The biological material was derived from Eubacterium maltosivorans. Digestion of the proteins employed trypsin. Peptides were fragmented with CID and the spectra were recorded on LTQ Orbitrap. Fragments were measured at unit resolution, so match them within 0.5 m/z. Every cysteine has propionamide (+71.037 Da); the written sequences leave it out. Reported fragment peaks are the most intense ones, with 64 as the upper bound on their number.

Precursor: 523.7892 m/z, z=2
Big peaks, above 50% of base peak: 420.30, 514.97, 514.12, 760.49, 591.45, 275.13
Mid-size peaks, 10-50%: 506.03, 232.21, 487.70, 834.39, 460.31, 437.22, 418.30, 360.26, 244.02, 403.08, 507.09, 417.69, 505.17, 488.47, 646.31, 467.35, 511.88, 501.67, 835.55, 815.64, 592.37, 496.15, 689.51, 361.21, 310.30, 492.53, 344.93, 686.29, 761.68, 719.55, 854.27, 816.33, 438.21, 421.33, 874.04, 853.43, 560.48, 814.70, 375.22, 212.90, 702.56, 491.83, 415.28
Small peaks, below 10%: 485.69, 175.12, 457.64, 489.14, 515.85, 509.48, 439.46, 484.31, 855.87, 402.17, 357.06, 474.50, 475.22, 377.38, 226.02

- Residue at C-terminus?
  Arginine [R].

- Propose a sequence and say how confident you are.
  IVDKMVEGR
Confidence: 0.99

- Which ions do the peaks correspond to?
  175.12	y1
232.21	y2
310.30	b3-H2O
360.26	y6++
460.31	y4
467.35	y8++
514.97	parent-H2O++
591.45	y5
592.37	y5 M+1
686.29	b6
719.55	y6
815.64	b7
834.39	y7
835.55	y7 M+1

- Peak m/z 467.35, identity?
  What appears at m/z 467.35 is y8++, namely the last 8 residues (VDKMVEGR), charge 2+.

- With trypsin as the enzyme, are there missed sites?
  1 found, after K4.